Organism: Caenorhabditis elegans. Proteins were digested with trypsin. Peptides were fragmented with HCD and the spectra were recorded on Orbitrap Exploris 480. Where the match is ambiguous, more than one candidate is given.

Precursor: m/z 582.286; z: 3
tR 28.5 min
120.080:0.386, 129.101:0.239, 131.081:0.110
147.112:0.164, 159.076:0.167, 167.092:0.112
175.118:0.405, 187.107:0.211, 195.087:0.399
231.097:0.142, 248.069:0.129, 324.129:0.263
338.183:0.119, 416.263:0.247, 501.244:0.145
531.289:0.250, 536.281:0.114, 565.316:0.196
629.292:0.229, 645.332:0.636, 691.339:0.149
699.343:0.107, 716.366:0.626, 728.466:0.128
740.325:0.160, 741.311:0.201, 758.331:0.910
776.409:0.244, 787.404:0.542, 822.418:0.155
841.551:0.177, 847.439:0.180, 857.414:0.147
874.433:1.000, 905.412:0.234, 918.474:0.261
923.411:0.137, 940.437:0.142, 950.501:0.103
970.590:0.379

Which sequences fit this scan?
IGNTEQDISAANDQLR
Probability: 99%
Other possibilities: none in contention

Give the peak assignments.
131.081: internal SA-28
159.076: internal SA
175.118: y1
231.097: internal TE
416.263: y3
531.289: y4
645.332: y5
699.343: y6-17
716.366: y6
740.325: b7-18
741.311: b7-17
758.331: b7
787.404: y7
857.414: y8-17
874.433: y8
940.437: b9-18

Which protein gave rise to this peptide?
Structural maintenance of chromosomes protein 3 (smc-3, B2FDA8), residues 484 to 499.

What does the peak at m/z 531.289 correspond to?
Peak m/z 531.289 -> y4: the last 4 residues (DQLR), charge 1+.